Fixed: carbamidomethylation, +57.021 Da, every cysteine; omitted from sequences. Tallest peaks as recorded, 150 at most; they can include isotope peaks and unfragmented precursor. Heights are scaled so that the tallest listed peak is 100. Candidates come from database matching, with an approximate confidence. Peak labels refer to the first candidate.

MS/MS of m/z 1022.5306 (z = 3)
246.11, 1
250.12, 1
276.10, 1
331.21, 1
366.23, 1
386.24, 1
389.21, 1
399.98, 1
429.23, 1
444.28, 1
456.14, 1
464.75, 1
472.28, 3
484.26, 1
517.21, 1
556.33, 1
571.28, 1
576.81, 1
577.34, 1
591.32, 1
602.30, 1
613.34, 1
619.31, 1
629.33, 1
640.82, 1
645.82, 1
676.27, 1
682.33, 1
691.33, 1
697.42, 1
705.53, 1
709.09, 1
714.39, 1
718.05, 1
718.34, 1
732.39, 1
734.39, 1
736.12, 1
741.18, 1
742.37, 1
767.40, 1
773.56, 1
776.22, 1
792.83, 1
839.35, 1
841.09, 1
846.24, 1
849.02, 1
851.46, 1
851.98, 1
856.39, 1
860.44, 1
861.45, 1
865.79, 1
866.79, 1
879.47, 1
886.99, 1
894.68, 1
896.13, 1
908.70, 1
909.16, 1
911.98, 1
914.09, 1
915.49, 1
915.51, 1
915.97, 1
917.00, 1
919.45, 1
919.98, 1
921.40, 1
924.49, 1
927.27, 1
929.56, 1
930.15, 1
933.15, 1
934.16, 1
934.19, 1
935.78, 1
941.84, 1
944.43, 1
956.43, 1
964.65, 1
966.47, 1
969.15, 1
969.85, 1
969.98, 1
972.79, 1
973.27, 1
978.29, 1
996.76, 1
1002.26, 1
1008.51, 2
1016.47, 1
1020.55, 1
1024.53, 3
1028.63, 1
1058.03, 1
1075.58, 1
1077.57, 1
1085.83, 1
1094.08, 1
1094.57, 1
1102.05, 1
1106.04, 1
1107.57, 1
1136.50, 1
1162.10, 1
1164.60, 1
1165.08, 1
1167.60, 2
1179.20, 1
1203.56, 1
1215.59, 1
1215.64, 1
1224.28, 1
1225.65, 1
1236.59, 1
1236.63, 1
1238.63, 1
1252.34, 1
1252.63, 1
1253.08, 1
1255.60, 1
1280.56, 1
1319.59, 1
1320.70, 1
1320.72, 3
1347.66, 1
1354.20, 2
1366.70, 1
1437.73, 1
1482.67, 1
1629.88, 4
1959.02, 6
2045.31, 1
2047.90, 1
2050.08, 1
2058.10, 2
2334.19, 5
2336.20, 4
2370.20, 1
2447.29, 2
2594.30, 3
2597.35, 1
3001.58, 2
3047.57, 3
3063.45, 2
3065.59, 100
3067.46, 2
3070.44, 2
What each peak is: 386.24 = y4, 1024.53 = y11, 576.81 = y12++, 1320.72 = y14, 851.46 = y19++, 886.99 = y20++, 915.49 = y21++, 1959.02 = y22, 2058.10 = y23, 1094.08 = y24++, 2334.19 = y25, 1167.60 = y25++, 2447.29 = y26, 2594.30 = y27, 1354.20 = y28++, 246.11 = b3, 472.28 = b5, 619.31 = b6, 732.39 = b7, 879.47 = b8, 1008.51 = b9, 1107.57 = b10, 1236.59 = b11, 2370.20 = b24, 1020.55 = y23-H2O++, 1215.64 = y26-NH3++, 714.39 = b7-H2O, 444.28 = a5, 3065.59 = p
Peptide: TGSLIM[Oxidation]IFEVEGAAPAAAPAKQEAAAPAPAAK [90%]
Mods: oxidation on M6; Theoretical neutral mass: 3064.5903 Da; Error: -6.6 ppm; Matched intensity: 67%; Protein match: Dihydrolipoyllysine-residue acetyltransferase component of pyruvate dehydrogenase complex (aceF, P06959); Order not shown by the fragments: T1-S3, A14-A18, P19-A20, Q22-A24, A25-A28, P29-K32

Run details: Species in the dataset: Saccharomyces cerevisiae and Escherichia coli str. K-12 substr. W3110. The protein sample was treated with trypsin for digestion. Instrument for these spectra: Bruker Daltonics timsTOF series.